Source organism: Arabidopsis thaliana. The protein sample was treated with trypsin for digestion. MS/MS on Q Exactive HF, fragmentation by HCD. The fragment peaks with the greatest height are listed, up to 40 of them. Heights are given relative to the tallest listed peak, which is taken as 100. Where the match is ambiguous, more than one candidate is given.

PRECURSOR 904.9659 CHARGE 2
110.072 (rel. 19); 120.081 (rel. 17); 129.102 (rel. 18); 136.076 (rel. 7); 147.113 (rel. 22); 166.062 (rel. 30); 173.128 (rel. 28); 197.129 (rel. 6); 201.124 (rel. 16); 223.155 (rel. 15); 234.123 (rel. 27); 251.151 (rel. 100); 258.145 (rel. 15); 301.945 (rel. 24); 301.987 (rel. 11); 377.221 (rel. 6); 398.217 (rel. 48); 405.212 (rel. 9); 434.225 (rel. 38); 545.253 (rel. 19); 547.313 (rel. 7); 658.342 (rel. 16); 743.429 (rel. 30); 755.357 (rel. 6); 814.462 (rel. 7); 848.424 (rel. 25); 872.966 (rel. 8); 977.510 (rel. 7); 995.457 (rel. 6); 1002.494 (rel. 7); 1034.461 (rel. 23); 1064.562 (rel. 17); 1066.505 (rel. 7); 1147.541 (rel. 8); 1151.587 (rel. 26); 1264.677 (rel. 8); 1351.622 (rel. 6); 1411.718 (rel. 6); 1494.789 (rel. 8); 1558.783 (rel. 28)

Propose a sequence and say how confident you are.
IHFM(+15.99)LSSYAPVISAEK (0.99)

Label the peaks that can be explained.
251.151 b2, 398.217 b3, 434.225 y4, 743.429 y7, 173.128 internal LS-CO, 1558.783 y14, 1151.587 y11, 848.424 y15++, 147.113 y1, 545.253 b4, 110.072 Imm-H, 129.102 y1-H2O, 120.081 Imm-F, 1064.562 y10, 658.342 b5, 201.124 internal LS, 258.145 y2-H2O, 223.155 a2, 1264.677 y12, 872.966 precursor-CH4SO++, 1494.789 y14-CH4SO, 547.313 y5, 136.076 Imm-Y, 1066.505 b9, 814.462 y8, 995.457 b8, 197.129 internal PV, 1411.718 y13

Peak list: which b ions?
b2, b3, b4, b5, b8 and b9.

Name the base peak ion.
mz=251.151; ion=b2; description=the first 2 residues (IH), charge 1+

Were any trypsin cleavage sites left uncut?
Zero.